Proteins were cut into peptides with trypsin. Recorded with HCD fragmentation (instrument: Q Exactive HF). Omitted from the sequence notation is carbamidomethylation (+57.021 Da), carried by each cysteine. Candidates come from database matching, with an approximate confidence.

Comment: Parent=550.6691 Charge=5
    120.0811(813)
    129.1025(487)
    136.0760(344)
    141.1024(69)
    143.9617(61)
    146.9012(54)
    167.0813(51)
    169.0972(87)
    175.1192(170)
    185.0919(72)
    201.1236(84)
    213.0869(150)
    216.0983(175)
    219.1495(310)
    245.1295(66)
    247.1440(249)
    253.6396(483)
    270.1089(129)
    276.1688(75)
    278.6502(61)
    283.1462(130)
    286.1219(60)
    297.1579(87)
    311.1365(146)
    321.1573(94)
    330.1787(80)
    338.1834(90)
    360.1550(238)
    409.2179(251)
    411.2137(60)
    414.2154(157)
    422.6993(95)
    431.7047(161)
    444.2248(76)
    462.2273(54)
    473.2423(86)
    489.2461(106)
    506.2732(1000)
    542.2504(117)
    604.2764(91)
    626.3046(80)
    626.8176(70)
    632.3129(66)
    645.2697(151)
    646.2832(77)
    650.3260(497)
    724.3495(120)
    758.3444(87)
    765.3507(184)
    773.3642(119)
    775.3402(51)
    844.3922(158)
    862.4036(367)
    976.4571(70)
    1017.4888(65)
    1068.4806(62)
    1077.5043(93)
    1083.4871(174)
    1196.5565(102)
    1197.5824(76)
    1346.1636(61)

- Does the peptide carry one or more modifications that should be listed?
  No, nothing to report.

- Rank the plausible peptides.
  YFKPGMPFDLMVFVTNPDGSPAYR - 99%

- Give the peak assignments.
  120.0811 is immonium F; 136.0760 is immonium Y; 141.1024 is internal PA-CO; 167.0813 is internal SP-H2O; 169.0972 is internal PA; 175.1192 is y1; 185.0919 is internal SP; 201.1236 is internal VT; 213.0869 is internal PD; 216.0983 is internal TN; 219.1495 is internal VF-CO; 245.1295 is y4-NH3++; 247.1440 is internal VF; 253.6396 is y4++; 270.1089 is internal PDG; 276.1688 is internal FK; 283.1462 is a2; 286.1219 is internal PGM; 297.1579 is b5++; 311.1365 is b2; 321.1573 is y2-NH3; 338.1834 is y2; 360.1550 is internal PFD; 409.2179 is y3; 414.2154 is internal KPGM; 422.6993 is y8-H2O++; 431.7047 is y8++; 473.2423 is internal PFDL; 489.2461 is y4-NH3; 506.2732 is y4; 542.2504 is b9++; 604.2764 is internal PFDLM; 632.3129 is y6-H2O; 645.2697 is internal PGMPFD; 650.3260 is y6; 724.3495 is b6; 765.3507 is y7; 844.3922 is y8-H2O; 862.4036 is y8; 976.4571 is y9; 1077.5043 is y10; 1083.4871 is b9; 1197.5824 is b22-H2O++

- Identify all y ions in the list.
  y1, y2, y3, y4, y6, y7, y8, y9 and y10.